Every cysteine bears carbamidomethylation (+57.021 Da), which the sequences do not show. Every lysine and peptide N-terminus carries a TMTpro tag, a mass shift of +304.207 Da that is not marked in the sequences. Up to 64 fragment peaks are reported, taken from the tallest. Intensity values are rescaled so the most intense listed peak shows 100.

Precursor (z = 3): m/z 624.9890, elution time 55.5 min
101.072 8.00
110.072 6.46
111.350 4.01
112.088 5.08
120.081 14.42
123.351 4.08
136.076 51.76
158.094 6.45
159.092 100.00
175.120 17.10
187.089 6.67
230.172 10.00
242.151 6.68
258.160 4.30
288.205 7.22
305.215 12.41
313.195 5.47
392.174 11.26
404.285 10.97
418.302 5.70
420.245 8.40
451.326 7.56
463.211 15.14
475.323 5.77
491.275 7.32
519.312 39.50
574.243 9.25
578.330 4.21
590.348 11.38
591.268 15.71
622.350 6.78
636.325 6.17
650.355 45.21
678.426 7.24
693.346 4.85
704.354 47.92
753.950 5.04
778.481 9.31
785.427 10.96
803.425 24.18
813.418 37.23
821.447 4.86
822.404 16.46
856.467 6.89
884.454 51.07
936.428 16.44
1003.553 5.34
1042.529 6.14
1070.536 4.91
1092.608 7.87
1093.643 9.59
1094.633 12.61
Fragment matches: 175.120 (y1); 392.174 (y3); 463.211 (y4); 591.268 (y5); 704.354 (y6); 803.425 (y7); 404.285 (b1); 519.312 (b2); 650.355 (b3); 813.418 (b4); 884.454 (b5); 1070.536 (b6); 158.094 (y1-17); 574.243 (y5-17); 785.427 (a4); 856.467 (a5); 242.151 (int(LQ)); 101.072 (Imm-Q); 112.088 (Imm-R-17); 136.076 (Imm-Y); 159.092 (Imm-W); 305.215 (whole tag)
Possible peptides: {"VDMYAWVLQAGCR": 0.99}
Modifications: only the fixed ones
Molecular formula: C77[13C]7H130N20[15N]2O22S2
Calculated mass: 1871.9347 Da
Mass error: +5.6 ppm
Intensity explained: 70%
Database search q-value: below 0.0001
Protein match: 1-phosphatidylinositol 4,5-bisphosphate phosphodiesterase eta-2 (Plch2, A2AP18)
Location: 430-442
Observed mass: 1871.945 Da

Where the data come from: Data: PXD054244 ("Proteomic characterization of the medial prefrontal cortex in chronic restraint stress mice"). The sample was taken from Mus musculus. The proteins had been digested by trypsin. The mass spectrometer used for acquisition was Orbitrap Fusion Lumos.